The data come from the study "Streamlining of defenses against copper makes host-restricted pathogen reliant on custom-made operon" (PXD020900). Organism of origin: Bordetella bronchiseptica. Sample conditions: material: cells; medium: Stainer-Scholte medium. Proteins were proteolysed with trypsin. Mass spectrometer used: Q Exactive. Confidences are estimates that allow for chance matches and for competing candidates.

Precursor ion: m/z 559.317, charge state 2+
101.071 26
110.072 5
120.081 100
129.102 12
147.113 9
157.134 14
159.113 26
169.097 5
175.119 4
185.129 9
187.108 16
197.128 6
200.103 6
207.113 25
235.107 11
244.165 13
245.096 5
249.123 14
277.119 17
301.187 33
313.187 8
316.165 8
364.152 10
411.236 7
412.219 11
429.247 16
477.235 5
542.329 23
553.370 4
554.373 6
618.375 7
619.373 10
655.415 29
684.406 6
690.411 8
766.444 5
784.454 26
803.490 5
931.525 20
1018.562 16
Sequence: VSFEIIQGPK
Probability: 99%
PTMs: none
Calculated monoisotopic mass: 1116.6179 Da
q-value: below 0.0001
Protein: Cold-shock DNA-binding domain protein (L490_1813, A0ABR4RD74)
Position in protein: 62-71
Organism: Bordetella bronchiseptica
Precursor neutral mass: 1116.619 Da
Order not shown by the fragments: none
Identified fragments: 101.071 [immonium Q] | 120.081 [immonium F] | 129.102 [y1-H2O+] | 147.113 [y1+] | 159.113 [a2+] | 169.097 [b2-H2O+] | 187.108 [b2+] | 207.113 [int. SF-CO] | 235.107 [int. SF] | 244.165 [y2+] | 249.123 [int. FE-CO] | 277.119 [int. FE] | 301.187 [y3+] | 316.165 [b3-H2O+] | 364.152 [int. SFE] | 411.236 [y4-H2O+] | 412.219 [y4-NH3+] | 429.247 [y4+] | 477.235 [int. SFEI] | 542.329 [y5+] | 655.415 [y6+] | 766.444 [y7-H2O+] | 784.454 [y7+] | 931.525 [y8+] | 1018.562 [y9+]